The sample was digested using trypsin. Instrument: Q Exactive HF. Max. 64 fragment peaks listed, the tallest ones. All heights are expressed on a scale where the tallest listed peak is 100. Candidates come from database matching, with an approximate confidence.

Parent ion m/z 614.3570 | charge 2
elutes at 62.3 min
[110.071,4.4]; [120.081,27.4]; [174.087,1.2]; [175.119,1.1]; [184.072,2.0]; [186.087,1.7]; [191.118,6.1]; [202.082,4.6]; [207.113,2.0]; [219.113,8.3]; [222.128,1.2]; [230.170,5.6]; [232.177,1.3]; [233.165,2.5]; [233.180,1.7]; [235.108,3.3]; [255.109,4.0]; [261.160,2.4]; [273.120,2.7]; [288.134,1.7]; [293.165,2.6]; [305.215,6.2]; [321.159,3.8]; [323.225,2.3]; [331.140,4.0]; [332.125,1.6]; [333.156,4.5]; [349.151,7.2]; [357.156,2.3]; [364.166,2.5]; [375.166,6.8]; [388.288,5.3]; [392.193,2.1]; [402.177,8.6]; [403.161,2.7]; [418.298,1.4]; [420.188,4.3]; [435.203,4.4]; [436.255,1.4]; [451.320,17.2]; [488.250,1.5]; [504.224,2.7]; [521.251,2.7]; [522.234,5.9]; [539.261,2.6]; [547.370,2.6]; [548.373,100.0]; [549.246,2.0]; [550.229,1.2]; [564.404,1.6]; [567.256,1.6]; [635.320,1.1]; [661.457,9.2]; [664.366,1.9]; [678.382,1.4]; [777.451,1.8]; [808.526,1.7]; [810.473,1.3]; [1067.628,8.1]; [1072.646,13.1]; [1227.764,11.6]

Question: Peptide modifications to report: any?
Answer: Yes. To be listed: a TMTpro tag on K8.

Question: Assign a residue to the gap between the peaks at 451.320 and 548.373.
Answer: Subtraction gives 97.053, which matches the residue mass of proline (P) (97.053).

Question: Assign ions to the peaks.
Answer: 451.320 y1, 548.373 y2, 661.457 y3, 808.526 y4, 219.113 b2, 333.156 b3, 420.188 b4, 567.256 b5, 402.177 b4-H2O, 403.161 b4-NH3, 549.246 b5-H2O, 550.229 b5-NH3, 191.118 a2, 392.193 a4, 539.261 a5, 174.087 int(NS-CO), 184.072 int(NS-H2O), 186.087 int(AN), 202.082 int(NS), 207.113 int(SF-CO), 233.165 int(FI-CO), 235.108 int(SF), 255.109 int(ANS-H2O), 261.160 int(FI), 273.120 int(ANS), 331.140 int(NSF-H2O), 349.151 int(NSF), 120.081 immonium F, 305.215 whole tag

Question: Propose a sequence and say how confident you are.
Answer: FANSFIPK[TMTpro] (99%)

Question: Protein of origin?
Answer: Vacuolar protein sorting-associated protein 53 homolog (Vps53, A6HGU5), residues 670 to 677 (shared; other genes: 1).

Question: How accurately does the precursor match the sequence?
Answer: Error +0.9 ppm vs. calculated m/z 614.3565.

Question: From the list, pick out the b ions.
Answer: b2, b3, b4 and b5.

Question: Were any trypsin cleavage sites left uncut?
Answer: It has none.